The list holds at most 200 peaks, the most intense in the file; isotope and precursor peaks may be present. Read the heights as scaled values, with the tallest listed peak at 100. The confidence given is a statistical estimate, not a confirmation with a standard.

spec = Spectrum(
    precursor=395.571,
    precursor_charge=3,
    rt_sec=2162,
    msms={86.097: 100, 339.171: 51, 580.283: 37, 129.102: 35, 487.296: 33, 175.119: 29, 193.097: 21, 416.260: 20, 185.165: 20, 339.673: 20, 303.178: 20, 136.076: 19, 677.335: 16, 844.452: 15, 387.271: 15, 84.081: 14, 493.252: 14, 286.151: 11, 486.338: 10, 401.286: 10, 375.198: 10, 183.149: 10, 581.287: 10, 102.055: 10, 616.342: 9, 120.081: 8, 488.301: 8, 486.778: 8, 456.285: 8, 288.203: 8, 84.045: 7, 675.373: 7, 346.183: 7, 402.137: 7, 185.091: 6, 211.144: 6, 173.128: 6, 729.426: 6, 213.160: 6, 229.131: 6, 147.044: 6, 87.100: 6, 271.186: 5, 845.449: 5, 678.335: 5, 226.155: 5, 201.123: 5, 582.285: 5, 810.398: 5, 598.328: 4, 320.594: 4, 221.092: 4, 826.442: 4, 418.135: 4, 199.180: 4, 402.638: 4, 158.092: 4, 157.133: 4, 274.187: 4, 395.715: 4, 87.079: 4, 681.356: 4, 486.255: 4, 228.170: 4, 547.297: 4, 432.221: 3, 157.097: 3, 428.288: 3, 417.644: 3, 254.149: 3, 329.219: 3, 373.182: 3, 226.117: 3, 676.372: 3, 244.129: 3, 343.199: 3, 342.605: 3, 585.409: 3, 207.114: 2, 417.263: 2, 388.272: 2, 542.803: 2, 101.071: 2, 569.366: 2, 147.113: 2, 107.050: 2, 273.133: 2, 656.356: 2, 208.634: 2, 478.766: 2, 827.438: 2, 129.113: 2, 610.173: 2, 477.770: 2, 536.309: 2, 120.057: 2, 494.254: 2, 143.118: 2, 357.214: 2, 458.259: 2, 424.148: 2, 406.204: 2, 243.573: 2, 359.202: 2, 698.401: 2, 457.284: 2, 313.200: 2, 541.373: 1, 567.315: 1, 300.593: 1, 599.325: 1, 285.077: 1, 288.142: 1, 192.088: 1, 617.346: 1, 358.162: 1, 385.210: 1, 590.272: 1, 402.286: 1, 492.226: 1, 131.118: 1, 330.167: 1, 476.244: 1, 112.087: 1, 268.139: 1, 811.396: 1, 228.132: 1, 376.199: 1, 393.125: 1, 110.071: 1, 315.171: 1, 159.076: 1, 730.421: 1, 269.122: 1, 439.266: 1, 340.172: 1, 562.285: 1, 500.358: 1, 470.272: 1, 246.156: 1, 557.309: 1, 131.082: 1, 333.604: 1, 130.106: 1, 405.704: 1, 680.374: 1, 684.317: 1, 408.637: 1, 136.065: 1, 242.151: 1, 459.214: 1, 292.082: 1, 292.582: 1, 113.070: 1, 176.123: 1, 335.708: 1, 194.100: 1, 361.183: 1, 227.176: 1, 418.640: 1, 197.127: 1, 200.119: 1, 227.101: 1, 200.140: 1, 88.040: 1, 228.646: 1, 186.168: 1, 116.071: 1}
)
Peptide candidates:
1) LVKDIEALQR, 0.99
Chemical formula: C52H93N15O16
Calculated mass: 1183.6925 Da
Share of listed intensity explained: 41%
Bonds covered: 9 of 9
Observed mass: 1183.691 Da
Residues whose order the peaks leave open: none
Ions assigned: 84.045 Imm-E-H2O, 84.081 Imm-K-NH3, 86.097 Imm-L/I, 87.100 Imm-L/I M+1, 88.040 Imm-D, 101.071 Imm-Q, 102.055 Imm-E, 112.087 Imm-R-NH3, 129.113 Imm-R, 158.092 y1-NH3, 175.119 y1, 176.123 y1 M+1, 185.165 a2, 186.168 a2 M+1, 200.119 y3-NH3++, 208.634 y3++, 213.160 b2, 228.646 b4++, 286.151 y2-NH3, 303.178 y2, 343.199 int(VKD), 357.214 int(KDI), 358.162 int(DIE), 416.260 y3, 417.263 y3 M+1, 428.288 a4, 456.285 b4, 457.284 b4 M+1, 470.272 y4-NH3, 477.770 y8-H2O++, 486.255 int(KDIE), 486.778 y8++, 487.296 y4, 488.301 y4 M+1, 536.309 y9++, 541.373 a5, 569.366 b5, 598.328 y5-H2O, 616.342 y5, 617.346 y5 M+1, 698.401 b6, 729.426 y6, 826.442 y7-H2O, 827.438 y7-H2O M+1, 844.452 y7, 845.449 y7 M+1
Further peaks fit a co-eluting peptide: LPSFGNR (2+, m/z 395.71): 211.144 b2, 346.183 y3, 493.252 y4, 580.283 y5, 677.335 y6

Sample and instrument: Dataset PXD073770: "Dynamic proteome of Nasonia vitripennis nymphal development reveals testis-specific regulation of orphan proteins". organism=Nasonia vitripennis. The peptides come from proteins digested with trypsin. Instrument for these spectra: Q Exactive HF.